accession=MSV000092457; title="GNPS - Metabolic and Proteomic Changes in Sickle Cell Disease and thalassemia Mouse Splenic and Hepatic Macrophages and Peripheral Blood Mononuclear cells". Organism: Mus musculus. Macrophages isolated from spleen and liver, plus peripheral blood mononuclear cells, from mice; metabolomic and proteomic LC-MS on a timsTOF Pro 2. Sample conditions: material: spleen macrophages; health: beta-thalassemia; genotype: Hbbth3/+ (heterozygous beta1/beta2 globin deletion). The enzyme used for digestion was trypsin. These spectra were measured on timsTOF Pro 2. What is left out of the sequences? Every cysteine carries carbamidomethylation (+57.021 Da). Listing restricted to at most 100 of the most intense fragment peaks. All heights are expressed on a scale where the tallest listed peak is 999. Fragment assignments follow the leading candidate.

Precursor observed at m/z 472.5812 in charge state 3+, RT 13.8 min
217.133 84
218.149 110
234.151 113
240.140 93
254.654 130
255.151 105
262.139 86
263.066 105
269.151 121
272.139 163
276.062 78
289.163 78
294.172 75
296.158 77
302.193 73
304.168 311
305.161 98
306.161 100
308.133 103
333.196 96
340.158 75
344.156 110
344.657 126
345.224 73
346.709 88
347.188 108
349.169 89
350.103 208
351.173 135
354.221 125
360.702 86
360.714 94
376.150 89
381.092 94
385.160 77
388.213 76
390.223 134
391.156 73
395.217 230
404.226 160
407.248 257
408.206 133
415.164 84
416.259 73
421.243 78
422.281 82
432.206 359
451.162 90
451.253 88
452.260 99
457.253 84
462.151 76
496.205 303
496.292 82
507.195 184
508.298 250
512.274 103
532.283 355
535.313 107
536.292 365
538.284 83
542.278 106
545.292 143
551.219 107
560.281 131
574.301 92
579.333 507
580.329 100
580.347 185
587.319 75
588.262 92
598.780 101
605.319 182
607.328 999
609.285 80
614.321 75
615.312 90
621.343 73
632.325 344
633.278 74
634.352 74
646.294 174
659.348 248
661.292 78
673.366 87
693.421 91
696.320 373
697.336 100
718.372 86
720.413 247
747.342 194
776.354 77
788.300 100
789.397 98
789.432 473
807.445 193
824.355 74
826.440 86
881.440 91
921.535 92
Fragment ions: {"y3 +DSK": 349.169, "y4 +M[Oxidation]": 496.205, "y5 +I": 609.285, "y6 +S": 696.320, "b3 +HRL": 407.248, "b4 +E": 536.292, "b5 +A": 607.328, "b5++": 304.168, "b6 +I": 720.413, "b7 +S": 807.445, "b7++": 404.226, "y5-CH4SO": 545.292, "y6-CH4SO": 632.325, "y8-NH3++": 432.206, "b3-NH3": 390.223, "b7-H2O": 789.432, "b7-H2O++": 395.217, "a4": 508.298, "a5": 579.333, "internal M[Oxidation]DS": 350.103, "internal IM[Oxidation]D": 376.150}
Top candidate: HRLEAISIM[Oxidation]DSK, firm, 99%
Modified residues: oxidation on M9
Molecular formula: C59H102N18O20S
Monoisotopic mass: 1414.7238 Da
Precursor mass error: -1.5 ppm
Backbone bonds with an ion: 7 of 11
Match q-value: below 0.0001
Measured neutral mass: 1414.722 Da
Order taken from the database: H1-L3, D10-K12